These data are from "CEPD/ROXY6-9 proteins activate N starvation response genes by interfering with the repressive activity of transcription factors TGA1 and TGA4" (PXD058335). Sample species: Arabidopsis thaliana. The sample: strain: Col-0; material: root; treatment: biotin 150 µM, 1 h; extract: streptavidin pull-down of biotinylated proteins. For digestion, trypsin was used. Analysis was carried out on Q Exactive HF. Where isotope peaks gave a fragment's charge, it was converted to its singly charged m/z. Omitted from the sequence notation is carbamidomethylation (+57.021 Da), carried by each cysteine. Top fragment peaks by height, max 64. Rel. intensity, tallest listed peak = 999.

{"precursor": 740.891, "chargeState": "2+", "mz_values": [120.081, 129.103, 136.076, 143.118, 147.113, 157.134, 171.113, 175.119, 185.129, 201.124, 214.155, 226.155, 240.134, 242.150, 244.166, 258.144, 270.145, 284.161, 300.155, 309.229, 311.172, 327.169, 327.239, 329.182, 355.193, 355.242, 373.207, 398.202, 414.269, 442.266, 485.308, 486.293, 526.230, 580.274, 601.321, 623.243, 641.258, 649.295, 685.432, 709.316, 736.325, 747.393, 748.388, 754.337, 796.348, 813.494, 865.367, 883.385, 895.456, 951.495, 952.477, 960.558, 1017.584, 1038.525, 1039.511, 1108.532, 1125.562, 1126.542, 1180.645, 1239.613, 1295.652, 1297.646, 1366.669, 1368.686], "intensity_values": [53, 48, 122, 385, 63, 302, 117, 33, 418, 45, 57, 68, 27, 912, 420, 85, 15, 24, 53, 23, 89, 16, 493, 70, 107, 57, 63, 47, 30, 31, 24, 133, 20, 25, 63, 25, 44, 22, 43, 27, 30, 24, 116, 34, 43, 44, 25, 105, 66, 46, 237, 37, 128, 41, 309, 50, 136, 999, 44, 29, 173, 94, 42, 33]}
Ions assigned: 147.113 y1 +K; 244.166 y2 +P; 373.207 y3 +Q[Deamidated]; 486.293 y4 +L; 601.321 y5 +D; 748.388 y6 +F; 895.456 y7 +F; 952.477 y8 +G; 1039.511 y9 +S; 1126.542 y10 +S; 185.129 b2 +LA; 242.150 b3 +G; 442.266 b5 +IS; 129.103 y1-H2O; 226.155 y2-H2O; 1108.532 y10-H2O; 157.134 a2; 214.155 a3; 414.269 a5; 143.118 internal-GI-CO; 171.113 internal-GI; 201.124 internal-IS; 240.134 internal-GIS-H2O; 258.144 internal-GIS; 329.182 internal-AGIS; 120.081 immonium F
Peptide candidates: {"LAGISSGFFDLQ[Deamidated]PK": 0.99}
Elemental formula: C69H105N15O21
Calculated monoisotopic mass: 1479.7609 Da
Intensity explained: 68%
Backbone bonds with an ion: 12 of 13
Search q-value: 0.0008
Precursor neutral mass: 1479.767 Da
Order not fixed by the main ion series: L1-A2